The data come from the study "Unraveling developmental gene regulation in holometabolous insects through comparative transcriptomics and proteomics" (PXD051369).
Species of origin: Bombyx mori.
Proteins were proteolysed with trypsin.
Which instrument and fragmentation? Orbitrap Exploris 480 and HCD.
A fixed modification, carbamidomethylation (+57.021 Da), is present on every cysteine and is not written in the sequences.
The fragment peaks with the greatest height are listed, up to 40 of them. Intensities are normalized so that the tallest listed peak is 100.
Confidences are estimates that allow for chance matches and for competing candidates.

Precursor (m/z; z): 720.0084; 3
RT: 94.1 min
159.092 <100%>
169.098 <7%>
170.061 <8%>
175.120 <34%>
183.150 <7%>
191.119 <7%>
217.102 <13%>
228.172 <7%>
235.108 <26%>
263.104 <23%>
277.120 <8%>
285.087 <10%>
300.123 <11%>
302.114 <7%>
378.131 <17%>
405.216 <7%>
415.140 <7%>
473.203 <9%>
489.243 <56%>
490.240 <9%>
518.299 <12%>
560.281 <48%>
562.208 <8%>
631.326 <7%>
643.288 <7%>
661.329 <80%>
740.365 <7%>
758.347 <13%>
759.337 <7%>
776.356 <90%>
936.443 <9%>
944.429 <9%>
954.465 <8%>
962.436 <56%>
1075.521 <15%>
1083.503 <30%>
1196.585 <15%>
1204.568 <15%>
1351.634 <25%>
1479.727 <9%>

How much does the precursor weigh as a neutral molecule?
2157.003 Da, which is the difference m/z − 1.00728 multiplied by 3.

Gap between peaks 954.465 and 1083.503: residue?
Observed 129.038, residue mass 129.043, matched to glutamate (E).

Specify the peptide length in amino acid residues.
Number of residues: 18.

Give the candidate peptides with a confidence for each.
{"FDDTTVKFEIWDTAGQER": "near certain, 99%"}

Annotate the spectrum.
m/z 159.092: imm. W
m/z 776.356: y7
m/z 661.329: y6
m/z 962.436: y8
m/z 489.243: y4
m/z 560.281: y5
m/z 175.120: y1
m/z 1083.503: b9
m/z 235.108: a2
m/z 1351.634: y11
m/z 263.104: b2
m/z 378.131: b3
m/z 1204.568: y10
m/z 1196.585: b10
m/z 1075.521: y9
m/z 758.347: y7-H2O
m/z 518.299: int KFEI
m/z 936.443: b8-H2O
m/z 944.429: y8-H2O
m/z 473.203: y8-NH3++
m/z 1479.727: y12
m/z 954.465: b8
m/z 277.120: int FE
m/z 759.337: y7-NH3
m/z 740.365: y12++
m/z 405.216: int KFE
m/z 302.114: int WD
m/z 228.172: int VK

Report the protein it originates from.
small monomeric GTPase (733058, Q19N36), residues 66 to 83.

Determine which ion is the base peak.
The ion imm. W accounts for m/z 159.092: the immonium ion of tryptophan.